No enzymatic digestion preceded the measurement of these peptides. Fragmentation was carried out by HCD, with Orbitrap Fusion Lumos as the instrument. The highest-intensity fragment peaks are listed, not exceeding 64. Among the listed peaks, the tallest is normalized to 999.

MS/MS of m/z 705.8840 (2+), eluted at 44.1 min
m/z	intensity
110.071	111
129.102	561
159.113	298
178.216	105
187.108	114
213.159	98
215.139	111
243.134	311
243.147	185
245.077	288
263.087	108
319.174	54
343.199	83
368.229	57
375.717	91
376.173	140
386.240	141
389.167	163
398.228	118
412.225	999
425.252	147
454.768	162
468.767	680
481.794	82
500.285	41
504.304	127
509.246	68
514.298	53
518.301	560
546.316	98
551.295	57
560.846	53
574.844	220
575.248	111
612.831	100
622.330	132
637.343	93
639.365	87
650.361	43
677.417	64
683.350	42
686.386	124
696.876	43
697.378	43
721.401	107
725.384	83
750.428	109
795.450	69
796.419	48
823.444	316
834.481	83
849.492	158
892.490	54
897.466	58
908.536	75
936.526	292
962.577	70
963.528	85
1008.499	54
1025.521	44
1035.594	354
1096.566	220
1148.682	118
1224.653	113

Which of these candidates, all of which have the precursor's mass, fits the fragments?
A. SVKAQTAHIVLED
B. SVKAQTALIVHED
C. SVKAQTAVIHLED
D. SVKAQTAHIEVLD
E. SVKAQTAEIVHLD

It is A, SVKAQTAHIVLED. For the b and y ions, the match counts are 22 for A, 15 for B, 18 for C, 16 for D and 12 for E.

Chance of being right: 99%
Ions assigned: 412.225 b8^2, 468.767 b9^2, 518.301 b10^2, 1035.594 b10, 823.444 b8, 243.134 internal LE, 159.113 a2, 936.526 b9, 245.077 y2-18, 1096.566 y10, 574.844 b11^2, 386.240 b4, 376.173 y3, 686.386 b7, 1148.682 b11, 187.108 b2, 1224.653 y11, 215.139 internal LE-28, 110.071 H immonium, 263.087 y2, 612.831 y11^2, 213.159 internal IV, 639.365 b12^2, 725.384 y6, 908.536 a9, 795.450 a8, 897.466 y8, 368.229 b4-18, 1008.499 y9-17, 514.298 b5, 796.419 y7, 1025.521 y9, 697.378 precursor-18^2 13C, 696.876 precursor-18^2